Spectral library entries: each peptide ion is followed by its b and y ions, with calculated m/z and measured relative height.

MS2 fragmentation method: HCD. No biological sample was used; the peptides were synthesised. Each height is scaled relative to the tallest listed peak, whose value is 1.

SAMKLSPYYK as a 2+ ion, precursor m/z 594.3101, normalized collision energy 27
-----
147.113/1.000 y(1)
159.076/0.145 b(2)
290.117/0.069 b(3)
310.176/0.282 y(2)
418.212/0.111 b(4)
449.755/0.187 y(7)^2+
515.276/0.612 y(8)^2+
531.296/0.252 b(5)
550.794/0.195 y(9)^2+
570.292/0.341 y(4)
618.328/0.223 b(6)
657.324/0.527 y(5)
770.408/0.841 y(6)
878.444/0.365 b(8)
898.503/0.520 y(7)
1029.544/0.256 y(8)
1041.507/0.200 b(9)
-----

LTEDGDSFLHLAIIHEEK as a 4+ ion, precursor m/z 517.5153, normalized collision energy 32
-----
147.113/0.213 y(1)
203.103/0.824 y(3)^2+
215.139/0.712 b(2)
271.632/0.117 y(4)^2+
276.155/0.266 y(2)
328.174/0.047 y(5)^2+
363.873/0.053 y(9)^3+
384.716/0.027 y(6)^2+
405.198/0.194 y(3)
420.235/0.034 y(7)^2+
476.777/0.056 y(8)^2+
479.601/0.074 y(12)^3+
517.944/0.089 y(13)^3+
536.951/0.055 y(14)^3+
542.257/0.546 y(4)
545.306/0.612 y(9)^2+
575.293/0.091 y(15)^3+
601.848/0.303 y(10)^2+
655.341/0.355 y(5)
675.382/0.318 y(11)^2+
718.898/0.639 y(12)^2+
768.425/0.240 y(6)
776.412/0.222 y(13)^2+
804.923/0.598 y(14)^2+
839.462/0.508 y(7)
862.436/1.000 y(15)^2+
926.957/0.100 y(16)^2+
952.546/0.361 y(8)
1089.605/0.216 y(9)
1202.689/0.039 y(10)
-----

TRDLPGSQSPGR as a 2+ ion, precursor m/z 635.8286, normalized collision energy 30
-----
175.119/0.190 y(1)
258.156/0.187 b(2)
329.193/0.169 y(3)
373.183/0.703 b(3)
393.199/0.096 y(8)^2+
416.225/0.052 y(4)
486.267/0.212 b(4)
585.305/0.049 y(11)^2+
640.341/0.055 b(6)
688.337/0.048 y(7)
785.390/1.000 y(8)
855.432/0.149 b(8)
898.474/0.673 y(9)
942.464/0.331 b(9)
1013.501/0.509 y(10)
1096.538/0.110 b(11)
-----

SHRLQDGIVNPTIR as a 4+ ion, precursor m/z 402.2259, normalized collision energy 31
-----
175.119/0.200 y(1)
225.098/0.066 b(2)
243.655/0.412 y(4)^2+
288.203/0.211 y(2)
311.675/0.037 b(5)^2+
369.188/0.107 b(6)^2+
381.199/0.044 b(3)
389.251/0.384 y(3)
397.699/1.000 b(7)^2+
454.241/0.523 b(8)^2+
486.303/0.775 y(4)
494.283/0.017 b(4)
503.775/0.085 b(9)^2+
600.346/0.066 y(5)
622.342/0.021 b(5)
737.369/0.094 b(6)
794.390/0.767 b(7)
907.474/0.335 b(8)
1006.543/0.018 b(9)
-----

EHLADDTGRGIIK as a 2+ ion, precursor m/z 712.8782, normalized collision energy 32
-----
147.113/0.140 y(1)
260.197/0.152 y(2)
267.109/1.000 b(2)
380.193/0.570 b(3)
430.302/0.025 y(4)
451.230/0.062 b(4)
526.741/0.023 b(10)^2+
566.257/0.030 b(5)
579.828/0.085 y(11)^2+
583.283/0.143 b(11)^2+
639.826/0.144 b(12)^2+
643.425/0.034 y(6)
648.357/0.287 y(12)^2+
681.284/0.065 b(6)
744.473/0.307 y(7)
859.500/0.233 y(8)
974.527/0.341 y(9)
1045.564/0.812 y(10)
1158.648/0.659 y(11)
1165.560/0.090 b(11)
-----

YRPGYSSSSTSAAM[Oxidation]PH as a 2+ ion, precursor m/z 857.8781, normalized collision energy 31
-----
156.077/0.224 y(1)
253.130/1.000 y(2)
320.172/0.102 b(2)
400.165/0.065 y(3)
471.202/0.047 y(4)
542.239/0.027 y(5)
622.781/0.047 b(12)^2+
658.299/0.085 b(13)^2+
698.296/0.046 y(14)^2+
731.817/0.038 b(14)^2+
1086.485/0.038 b(10)
1244.554/0.044 b(12)
1315.591/0.169 b(13)
1395.584/0.036 y(14)
1462.627/0.401 b(14)
-----

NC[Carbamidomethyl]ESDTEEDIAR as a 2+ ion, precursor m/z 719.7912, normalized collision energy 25
-----
175.119/0.081 y(1)
246.156/0.198 y(2)
275.081/0.942 b(2)
359.240/0.109 y(3)
404.123/0.385 b(3)
474.267/0.128 y(4)
491.155/0.108 b(4)
518.233/0.007 y(9)^2+
582.754/0.012 y(10)^2+
603.310/0.229 y(5)
606.182/0.082 b(5)
662.770/0.288 y(11)^2+
707.230/0.045 b(6)
732.352/0.279 y(6)
833.400/0.340 y(7)
836.273/0.027 b(7)
948.427/0.367 y(8)
965.315/0.011 b(8)
1035.459/1.000 y(9)
1080.342/0.029 b(9)
1164.501/0.841 y(10)
1193.426/0.015 b(10)
1264.463/0.011 b(11)
1324.532/0.010 y(11)
-----

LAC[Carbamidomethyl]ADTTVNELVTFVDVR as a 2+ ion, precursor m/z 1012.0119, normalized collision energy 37
-----
175.119/0.295 y(1)
185.128/0.104 b(2)
274.187/1.000 y(2)
345.159/0.150 b(3)
389.214/0.112 y(3)
635.351/0.103 y(5)
736.399/0.234 y(6)
835.467/0.175 y(7)
948.551/0.191 y(8)
1077.594/0.096 y(9)
1191.637/0.287 y(10)
1290.705/0.153 y(11)
1391.753/0.141 y(12)
1492.801/0.083 y(13)
1607.828/0.081 y(14)
-----

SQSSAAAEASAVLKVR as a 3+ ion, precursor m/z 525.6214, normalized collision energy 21
-----
175.119/0.003 y(1)
216.098/0.254 b(2)
274.187/0.003 y(2)
303.130/0.033 b(3)
402.282/0.004 y(3)
422.274/0.005 y(8)^2+
461.199/0.004 b(5)
486.795/0.008 y(9)^2+
515.366/0.008 y(4)
522.314/0.038 y(10)^2+
557.833/0.067 y(11)^2+
593.351/0.057 y(12)^2+
614.435/0.005 y(5)
636.867/0.171 y(13)^2+
680.383/1.000 y(14)^2+
772.504/0.008 y(7)
972.584/0.005 y(9)
1043.621/0.003 y(10)
-----